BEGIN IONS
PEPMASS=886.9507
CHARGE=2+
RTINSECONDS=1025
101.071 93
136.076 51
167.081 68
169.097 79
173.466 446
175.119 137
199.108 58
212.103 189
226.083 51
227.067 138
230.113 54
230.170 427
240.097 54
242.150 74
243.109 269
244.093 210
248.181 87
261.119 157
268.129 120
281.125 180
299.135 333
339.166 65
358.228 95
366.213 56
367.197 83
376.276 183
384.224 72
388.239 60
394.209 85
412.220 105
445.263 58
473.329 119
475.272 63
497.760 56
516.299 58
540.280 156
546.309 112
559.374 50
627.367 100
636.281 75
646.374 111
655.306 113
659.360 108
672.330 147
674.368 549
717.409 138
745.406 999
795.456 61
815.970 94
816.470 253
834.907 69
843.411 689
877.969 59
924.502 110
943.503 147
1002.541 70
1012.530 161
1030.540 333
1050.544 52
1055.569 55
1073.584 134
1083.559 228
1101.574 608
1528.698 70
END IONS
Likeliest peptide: [TMT6plex]-GASTQAPTSAPNSLQN
Est. probability: 0.99
Competing matches: none found
Chemical formula: C70[13C]4H122N21[15N]O28
Monoisotopic mass: 1771.8903 Da
Precursor mass error: -2.0 ppm
Explained intensity: 58%
Cleavages seen: 9 of 15
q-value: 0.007
From protein: AMP deaminase (CTHT_0003200, G0RZJ7)
Taxon: Chaetomium thermophilum
Stretches of unproven order: G1-A2, P7-T8, P11-L14, Q15-N16
Peak annotations:
261.119  y2 +QN
672.330  y6
358.228  b2 +[TMT6plex]-GA
445.263  b3 +S
546.309  b4 +T
674.368  b5 +Q
745.406  b6 +A
943.503  b8 +PT
1030.540  b9 +S
1101.574  b10 +A
243.109  y2-18
244.093  y2-17
655.306  y6-17
1012.530  b9-18
1083.559  b10-18
646.374  a5
717.409  a6
1002.541  a9
1073.584  a10
281.125  int. PNS-18
299.135  int. PNS
412.220  int. PNSL
540.280  int. PNSLQ
101.071  Q immonium
230.170  cleaved tag

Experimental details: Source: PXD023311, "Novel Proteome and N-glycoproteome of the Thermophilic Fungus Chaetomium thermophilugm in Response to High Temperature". The specimen is from Thermochaetoides thermophila. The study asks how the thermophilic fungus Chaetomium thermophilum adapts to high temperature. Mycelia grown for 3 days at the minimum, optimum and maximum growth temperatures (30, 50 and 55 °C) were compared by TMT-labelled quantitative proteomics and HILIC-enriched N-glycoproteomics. Sample conditions: strain: CGMCC 3.17990; material: mycelium; medium: CCM medium; time: 3 days growth; temperature: 30, 50 and 55 °C mixed in one TMT set; fraction: 1. Digestion enzyme: trypsin. For these measurements the instrument was Q Exactive Plus and fragmentation was done by HCD.